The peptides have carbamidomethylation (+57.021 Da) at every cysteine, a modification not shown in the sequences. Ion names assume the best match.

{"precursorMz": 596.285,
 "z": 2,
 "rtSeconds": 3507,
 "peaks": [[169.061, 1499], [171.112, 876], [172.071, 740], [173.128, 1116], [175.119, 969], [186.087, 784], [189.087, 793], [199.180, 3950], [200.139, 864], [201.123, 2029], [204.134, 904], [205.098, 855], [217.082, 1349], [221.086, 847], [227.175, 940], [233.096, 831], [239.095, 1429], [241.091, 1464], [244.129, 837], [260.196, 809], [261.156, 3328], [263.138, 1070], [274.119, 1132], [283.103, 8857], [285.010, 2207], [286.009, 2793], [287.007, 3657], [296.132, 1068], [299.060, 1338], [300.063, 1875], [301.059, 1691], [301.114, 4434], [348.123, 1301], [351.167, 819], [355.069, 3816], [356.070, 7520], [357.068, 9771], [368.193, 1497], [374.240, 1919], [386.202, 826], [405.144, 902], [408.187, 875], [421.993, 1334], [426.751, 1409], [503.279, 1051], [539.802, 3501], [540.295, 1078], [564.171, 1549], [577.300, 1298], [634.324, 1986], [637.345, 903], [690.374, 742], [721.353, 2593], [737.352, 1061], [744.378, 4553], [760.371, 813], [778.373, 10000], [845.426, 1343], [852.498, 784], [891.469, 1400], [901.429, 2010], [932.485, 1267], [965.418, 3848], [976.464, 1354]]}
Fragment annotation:
169.061	b2-H2O
244.129	y2-NH3
261.156	y2
283.103	b3-H2O
301.114	b3
348.123	internal SME
374.240	y3
405.144	internal GSME
503.279	y4
634.324	y5
721.353	y6
760.371	y7-H2O
778.373	y7
891.469	y8
Peptide: EGNLGSMELNK 0.99
Monoisotopic mass: 1190.5601 Da | Cleavages seen: 7 of 10 | Organism: Aquifex aeolicus | Residues whose order the peaks leave open: E1-N3, N10-K11

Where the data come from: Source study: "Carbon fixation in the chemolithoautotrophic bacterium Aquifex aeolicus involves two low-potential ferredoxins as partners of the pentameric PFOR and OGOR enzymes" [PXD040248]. Taxon: Aquifex aeolicus. Experimental condition: strain: VF5; material: cells; medium: SME mineral medium with thiosulfate under H2/CO2; time: late exponential phase; extract: total protein extract (5% SDS), S-Trap digestion. Proteins were subjected to digestion with trypsin. The spectra come from Q Exactive, and fragmentation was by HCD.